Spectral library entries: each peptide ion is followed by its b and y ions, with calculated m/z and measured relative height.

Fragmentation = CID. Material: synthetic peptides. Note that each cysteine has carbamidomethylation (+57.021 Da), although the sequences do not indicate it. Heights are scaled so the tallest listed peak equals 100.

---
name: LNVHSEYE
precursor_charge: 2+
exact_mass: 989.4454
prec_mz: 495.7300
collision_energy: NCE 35
peakList:
  - mz: 148.060
    rel: 14
    assignment: "y1"
  - mz: 228.134
    rel: 7
    assignment: "b2"
  - mz: 276.150
    rel: 1
    assignment: "b5 2+"
  - mz: 311.124
    rel: 35
    assignment: "y2"
  - mz: 327.203
    rel: 1
    assignment: "b3"
  - mz: 340.672
    rel: 2
    assignment: "b6 2+"
  - mz: 382.167
    rel: 5
    assignment: "y6 2+"
  - mz: 422.203
    rel: 14
    assignment: "b7 2+"
  - mz: 439.188
    rel: 5
    assignment: "y7 2+"
  - mz: 440.166
    rel: 4
    assignment: "y3"
  - mz: 464.262
    rel: 25
    assignment: "b4"
  - mz: 527.198
    rel: 7
    assignment: "y4"
  - mz: 551.294
    rel: 4
    assignment: "b5"
  - mz: 664.257
    rel: 6
    assignment: "y5"
  - mz: 680.336
    rel: 38
    assignment: "b6"
  - mz: 763.326
    rel: 17
    assignment: "y6"
  - mz: 843.400
    rel: 100
    assignment: "b7"
  - mz: 877.369
    rel: 6
    assignment: "y7"

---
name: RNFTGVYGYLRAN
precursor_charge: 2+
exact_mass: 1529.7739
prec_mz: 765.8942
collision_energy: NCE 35
peakList:
  - mz: 271.151
    rel: 3
    assignment: "b2"
  - mz: 360.199
    rel: 2
    assignment: "y3"
  - mz: 418.220
    rel: 4
    assignment: "b3"
  - mz: 419.714
    rel: 2
    assignment: "b7 2+"
  - mz: 448.225
    rel: 2
    assignment: "b8 2+"
  - mz: 473.283
    rel: 7
    assignment: "y4"
  - mz: 478.253
    rel: 1
    assignment: "y8 2+"
  - mz: 519.267
    rel: 6
    assignment: "b4"
  - mz: 529.756
    rel: 3
    assignment: "b9 2+"
  - mz: 557.288
    rel: 2
    assignment: "y10 2+"
  - mz: 576.289
    rel: 7
    assignment: "b5"
  - mz: 586.298
    rel: 2
    assignment: "b10 2+"
  - mz: 630.822
    rel: 4
    assignment: "y11 2+"
  - mz: 636.346
    rel: 11
    assignment: "y5"
  - mz: 664.349
    rel: 100
    assignment: "b11 2+"
  - mz: 675.357
    rel: 31
    assignment: "b6"
  - mz: 687.844
    rel: 4
    assignment: "y12 2+"
  - mz: 693.368
    rel: 15
    assignment: "y6"
  - mz: 699.867
    rel: 32
    assignment: "b12 2+"
  - mz: 838.421
    rel: 31
    assignment: "b7"
  - mz: 856.431
    rel: 14
    assignment: "y7"
  - mz: 895.442
    rel: 23
    assignment: "b8"
  - mz: 955.500
    rel: 4
    assignment: "y8"
  - mz: 1012.521
    rel: 14
    assignment: "y9"
  - mz: 1058.505
    rel: 42
    assignment: "b9"
  - mz: 1113.569
    rel: 12
    assignment: "y10"
  - mz: 1171.589
    rel: 20
    assignment: "b10"
  - mz: 1260.637
    rel: 17
    assignment: "y11"
  - mz: 1374.680
    rel: 28
    assignment: "y12"

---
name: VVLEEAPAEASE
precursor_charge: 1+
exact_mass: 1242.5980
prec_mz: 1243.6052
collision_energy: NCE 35
peakList:
  - mz: 435.172
    rel: 2
    assignment: "y4"
  - mz: 506.209
    rel: 3
    assignment: "y5"
  - mz: 603.262
    rel: 96
    assignment: "y6"
  - mz: 641.350
    rel: 19
    assignment: "b6"
  - mz: 674.299
    rel: 18
    assignment: "y7"
  - mz: 738.403
    rel: 10
    assignment: "b7"
  - mz: 803.342
    rel: 14
    assignment: "y8"
  - mz: 809.440
    rel: 23
    assignment: "b8"
  - mz: 932.384
    rel: 9
    assignment: "y9"
  - mz: 938.483
    rel: 77
    assignment: "b9"
  - mz: 1009.520
    rel: 100
    assignment: "b10"
  - mz: 1045.468
    rel: 17
    assignment: "y10"
  - mz: 1096.552
    rel: 59
    assignment: "b11"
  - mz: 1144.537
    rel: 2
    assignment: "y11"

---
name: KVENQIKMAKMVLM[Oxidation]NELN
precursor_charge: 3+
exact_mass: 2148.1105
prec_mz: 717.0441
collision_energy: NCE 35
peakList:
  - mz: 246.145
    rel: 3
    assignment: "y2"
  - mz: 357.213
    rel: 3
    assignment: "b3"
  - mz: 375.187
    rel: 1
    assignment: "y3"
  - mz: 471.256
    rel: 1
    assignment: "b4"
  - mz: 486.271
    rel: 2
    assignment: "b8 2+"
  - mz: 489.230
    rel: 3
    assignment: "y4"
  - mz: 521.789
    rel: 3
    assignment: "b9 2+"
  - mz: 585.837
    rel: 6
    assignment: "b10 2+"
  - mz: 589.799
    rel: 2
    assignment: "y10 2+"
  - mz: 599.315
    rel: 5
    assignment: "b5"
  - mz: 651.357
    rel: 8
    assignment: "b11 2+"
  - mz: 655.319
    rel: 4
    assignment: "y11 2+"
  - mz: 700.891
    rel: 21
    assignment: "b12 2+"
  - mz: 749.350
    rel: 6
    assignment: "y6"
  - mz: 757.433
    rel: 21
    assignment: "b13 2+"
  - mz: 775.909
    rel: 1
    assignment: "y13 2+"
  - mz: 830.951
    rel: 24
    assignment: "b14 2+"
  - mz: 840.494
    rel: 7
    assignment: "b7"
  - mz: 848.418
    rel: 2
    assignment: "y7"
  - mz: 887.972
    rel: 10
    assignment: "b15 2+"
  - mz: 896.960
    rel: 3
    assignment: "y15 2+"
  - mz: 952.494
    rel: 59
    assignment: "b16 2+"
  - mz: 961.481
    rel: 7
    assignment: "y16 2+"
  - mz: 971.534
    rel: 2
    assignment: "b8"
  - mz: 979.459
    rel: 3
    assignment: "y8"
  - mz: 1009.036
    rel: 100
    assignment: "b17 2+"
  - mz: 1011.015
    rel: 16
    assignment: "y17 2+"
  - mz: 1042.571
    rel: 1
    assignment: "b9"

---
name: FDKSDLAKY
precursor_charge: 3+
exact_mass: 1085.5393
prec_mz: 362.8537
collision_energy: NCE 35
peakList:
  - mz: 182.081
    rel: 9
    assignment: "y1"
  - mz: 191.110
    rel: 2
    assignment: "y3 2+"
  - mz: 247.652
    rel: 11
    assignment: "y4 2+"
  - mz: 263.103
    rel: 7
    assignment: "b2"
  - mz: 297.132
    rel: 33
    assignment: "b5 2+"
  - mz: 305.166
    rel: 1
    assignment: "y5 2+"
  - mz: 310.176
    rel: 9
    assignment: "y2"
  - mz: 348.682
    rel: 1
    assignment: "y6 2+"
  - mz: 353.674
    rel: 25
    assignment: "b6 2+"
  - mz: 381.213
    rel: 56
    assignment: "y3"
  - mz: 389.193
    rel: 2
    assignment: "b7 2+"
  - mz: 391.198
    rel: 1
    assignment: "b3"
  - mz: 412.729
    rel: 22
    assignment: "y7 2+"
  - mz: 453.240
    rel: 3
    assignment: "b8 2+"
  - mz: 470.243
    rel: 100
    assignment: "y8 2+"
  - mz: 478.230
    rel: 2
    assignment: "b4"
  - mz: 494.297
    rel: 16
    assignment: "y4"
  - mz: 593.257
    rel: 19
    assignment: "b5"
  - mz: 609.324
    rel: 2
    assignment: "y5"
  - mz: 696.356
    rel: 3
    assignment: "y6"
  - mz: 706.341
    rel: 2
    assignment: "b6"
  - mz: 777.378
    rel: 3
    assignment: "b7"

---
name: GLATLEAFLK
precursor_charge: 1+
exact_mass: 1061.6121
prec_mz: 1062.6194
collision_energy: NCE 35
peakList:
  - mz: 407.265
    rel: 18
    assignment: "y3"
  - mz: 456.282
    rel: 15
    assignment: "b5"
  - mz: 478.302
    rel: 55
    assignment: "y4"
  - mz: 585.324
    rel: 33
    assignment: "b6"
  - mz: 607.345
    rel: 29
    assignment: "y5"
  - mz: 656.361
    rel: 48
    assignment: "b7"
  - mz: 720.429
    rel: 27
    assignment: "y6"
  - mz: 803.430
    rel: 100
    assignment: "b8"
  - mz: 892.514
    rel: 3
    assignment: "y8"
  - mz: 916.514
    rel: 50
    assignment: "b9"
  - mz: 1005.598
    rel: 6
    assignment: "y9"

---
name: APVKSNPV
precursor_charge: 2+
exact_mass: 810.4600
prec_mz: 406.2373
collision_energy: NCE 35
peakList:
  - mz: 169.097
    rel: 10
    assignment: "b2"
  - mz: 215.139
    rel: 23
    assignment: "y2"
  - mz: 268.166
    rel: 5
    assignment: "b3"
  - mz: 322.192
    rel: 3
    assignment: "y6 2+"
  - mz: 329.182
    rel: 3
    assignment: "y3"
  - mz: 347.698
    rel: 42
    assignment: "b7 2+"
  - mz: 370.719
    rel: 100
    assignment: "y7 2+"
  - mz: 396.261
    rel: 9
    assignment: "b4"
  - mz: 416.214
    rel: 1
    assignment: "y4"
  - mz: 483.293
    rel: 1
    assignment: "b5"
  - mz: 544.309
    rel: 12
    assignment: "y5"
  - mz: 597.336
    rel: 24
    assignment: "b6"
  - mz: 643.377
    rel: 30
    assignment: "y6"
  - mz: 694.388
    rel: 2
    assignment: "b7"
  - mz: 740.430
    rel: 3
    assignment: "y7"

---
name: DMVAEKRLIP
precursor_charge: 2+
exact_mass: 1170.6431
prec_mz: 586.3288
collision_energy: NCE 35
peakList:
  - mz: 229.155
    rel: 3
    assignment: "y2"
  - mz: 247.075
    rel: 12
    assignment: "b2"
  - mz: 342.239
    rel: 2
    assignment: "y3"
  - mz: 346.143
    rel: 10
    assignment: "b3"
  - mz: 413.761
    rel: 3
    assignment: "y7 2+"
  - mz: 415.713
    rel: 1
    assignment: "b7 2+"
  - mz: 417.180
    rel: 4
    assignment: "b4"
  - mz: 463.295
    rel: 5
    assignment: "y8 2+"
  - mz: 472.255
    rel: 10
    assignment: "b8 2+"
  - mz: 498.340
    rel: 3
    assignment: "y4"
  - mz: 528.815
    rel: 100
    assignment: "y9 2+"
  - mz: 546.223
    rel: 5
    assignment: "b5"
  - mz: 626.435
    rel: 4
    assignment: "y5"
  - mz: 674.318
    rel: 1
    assignment: "b6"
  - mz: 755.477
    rel: 6
    assignment: "y6"
  - mz: 826.515
    rel: 7
    assignment: "y7"
  - mz: 830.419
    rel: 3
    assignment: "b7"
  - mz: 925.583
    rel: 2
    assignment: "y8"
  - mz: 943.503
    rel: 4
    assignment: "b8"
  - mz: 1056.587
    rel: 19
    assignment: "b9"

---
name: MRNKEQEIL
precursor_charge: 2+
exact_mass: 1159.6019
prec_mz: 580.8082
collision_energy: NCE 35
peakList:
  - mz: 245.186
    rel: 3
    assignment: "y2"
  - mz: 288.149
    rel: 5
    assignment: "b2"
  - mz: 330.168
    rel: 3
    assignment: "b5 2+"
  - mz: 394.198
    rel: 6
    assignment: "b6 2+"
  - mz: 402.192
    rel: 2
    assignment: "b3"
  - mz: 458.719
    rel: 13
    assignment: "b7 2+"
  - mz: 515.288
    rel: 100
    assignment: "y8 2+"
  - mz: 530.287
    rel: 8
    assignment: "b4"
  - mz: 659.329
    rel: 10
    assignment: "b5"
  - mz: 759.425
    rel: 2
    assignment: "y6"
  - mz: 787.388
    rel: 7
    assignment: "b6"
  - mz: 873.468
    rel: 2
    assignment: "y7"
  - mz: 916.431
    rel: 6
    assignment: "b7"

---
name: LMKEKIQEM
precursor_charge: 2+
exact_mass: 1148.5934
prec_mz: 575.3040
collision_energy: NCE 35
peakList:
  - mz: 245.132
    rel: 11
    assignment: "b2"
  - mz: 279.101
    rel: 7
    assignment: "y2"
  - mz: 372.228
    rel: 3
    assignment: "b6 2+"
  - mz: 373.227
    rel: 5
    assignment: "b3"
  - mz: 389.194
    rel: 10
    assignment: "y6 2+"
  - mz: 407.159
    rel: 9
    assignment: "y3"
  - mz: 436.257
    rel: 5
    assignment: "b7 2+"
  - mz: 453.242
    rel: 100
    assignment: "y7 2+"
  - mz: 500.778
    rel: 27
    assignment: "b8 2+"
  - mz: 502.269
    rel: 20
    assignment: "b4"
  - mz: 518.762
    rel: 24
    assignment: "y8 2+"
  - mz: 520.244
    rel: 7
    assignment: "y4"
  - mz: 630.364
    rel: 9
    assignment: "b5"
  - mz: 648.339
    rel: 15
    assignment: "y5"
  - mz: 743.448
    rel: 16
    assignment: "b6"
  - mz: 777.381
    rel: 34
    assignment: "y6"
  - mz: 871.507
    rel: 23
    assignment: "b7"
  - mz: 905.476
    rel: 49
    assignment: "y7"
  - mz: 1000.550
    rel: 3
    assignment: "b8"
  - mz: 1036.517
    rel: 3
    assignment: "y8"

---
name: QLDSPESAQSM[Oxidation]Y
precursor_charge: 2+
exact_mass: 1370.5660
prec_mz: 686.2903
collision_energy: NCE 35
peakList:
  - mz: 242.150
    rel: 3
    assignment: "b2"
  - mz: 329.117
    rel: 17
    assignment: "y2"
  - mz: 357.177
    rel: 8
    assignment: "b3"
  - mz: 416.149
    rel: 79
    assignment: "y3"
  - mz: 444.209
    rel: 31
    assignment: "b4"
  - mz: 541.262
    rel: 1
    assignment: "b5"
  - mz: 544.207
    rel: 70
    assignment: "y4"
  - mz: 615.244
    rel: 37
    assignment: "y5"
  - mz: 670.304
    rel: 59
    assignment: "b6"
  - mz: 702.276
    rel: 47
    assignment: "y6"
  - mz: 757.336
    rel: 25
    assignment: "b7"
  - mz: 828.373
    rel: 69
    assignment: "b8"
  - mz: 831.319
    rel: 3
    assignment: "y7"
  - mz: 928.372
    rel: 59
    assignment: "y8"
  - mz: 956.432
    rel: 100
    assignment: "b9"
  - mz: 1015.404
    rel: 14
    assignment: "y9"
  - mz: 1043.464
    rel: 15
    assignment: "b10"
  - mz: 1130.431
    rel: 2
    assignment: "y10"
  - mz: 1190.499
    rel: 18
    assignment: "b11"

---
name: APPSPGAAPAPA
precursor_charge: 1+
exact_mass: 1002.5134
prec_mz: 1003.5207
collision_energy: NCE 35
peakList:
  - mz: 355.198
    rel: 3
    assignment: "y4"
  - mz: 426.235
    rel: 1
    assignment: "y5"
  - mz: 507.256
    rel: 3
    assignment: "b6"
  - mz: 578.293
    rel: 13
    assignment: "b7"
  - mz: 649.330
    rel: 100
    assignment: "b8"
  - mz: 651.346
    rel: 51
    assignment: "y8"
  - mz: 738.378
    rel: 3
    assignment: "y9"
  - mz: 746.383
    rel: 6
    assignment: "b9"
  - mz: 817.420
    rel: 66
    assignment: "b10"
  - mz: 835.431
    rel: 26
    assignment: "y10"
  - mz: 914.473
    rel: 5
    assignment: "b11"
  - mz: 932.484
    rel: 30
    assignment: "y11"